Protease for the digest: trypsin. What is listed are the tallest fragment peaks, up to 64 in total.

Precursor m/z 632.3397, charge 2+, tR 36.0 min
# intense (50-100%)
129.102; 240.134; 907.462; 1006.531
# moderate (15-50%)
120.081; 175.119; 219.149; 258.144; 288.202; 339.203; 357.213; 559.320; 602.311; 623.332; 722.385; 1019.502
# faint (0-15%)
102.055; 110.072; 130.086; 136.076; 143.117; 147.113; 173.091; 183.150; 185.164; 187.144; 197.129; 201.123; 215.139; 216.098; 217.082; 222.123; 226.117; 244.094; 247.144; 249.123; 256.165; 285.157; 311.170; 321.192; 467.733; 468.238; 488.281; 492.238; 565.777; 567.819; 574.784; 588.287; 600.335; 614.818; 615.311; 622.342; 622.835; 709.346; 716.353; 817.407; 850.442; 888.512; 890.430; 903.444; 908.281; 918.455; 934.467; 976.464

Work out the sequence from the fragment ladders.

The precursor's neutral mass is 1262.665 Da, given m/z 632.3397 and charge 2+.

Take water plus a proton (19.018) as the start and read the y series from the C-terminus:
y1 175.119: +156.101 = R
y2 288.202: +113.083 = L/I
y4 488.281: +200.079 = a gap consistent with A + E
y5 559.320: +71.039 = A
y6 722.385: +163.065 = Y
y7 850.442: +128.057 = Q
y8 907.462: +57.020 = G
y9 1006.531: +99.069 = V
Beyond the last y ion, up to the whole peptide (MH+): 257.14 = a gap consistent with E + K, or R + T

b ladder from the N-terminus, baseline proton = 1.007:
b2 258.144: +257.137 = a gap consistent with E + K, or R + T
b3 357.213: +99.069 = V
b 976.464: +619.251 = a stretch that the mass alone does not identify
Spacing between the final b ion and MH+ minus water: 269.20 = a gap consistent with L/I + R

Sequence with mass gaps: (257.137 Da)VGQYA(200.079 Da)LR. Read L as L or I.

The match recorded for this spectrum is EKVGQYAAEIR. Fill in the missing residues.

257.137 Da is EK, whose residues add up to 257.138.
200.079 Da is AE, whose residues add up to 200.080.
Its calculated mass is 1262.662 Da, and the precursor gives 1262.665.

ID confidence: 0.99
Explained peaks: 102.06 a1 | 136.08 immonium Y | 175.12 y1 | 240.13 b2-H2O | 258.14 b2 | 285.16 internal VGQ | 288.20 y2 | 339.20 b3-H2O | 357.21 b3 | 488.28 y4 | 559.32 y5 | 567.82 y10++ | 623.33 p-H2O++ | 722.39 y6 | 850.44 y7 | 890.43 y8-NH3 | 907.46 y8 | 976.46 b9 | 1006.53 y9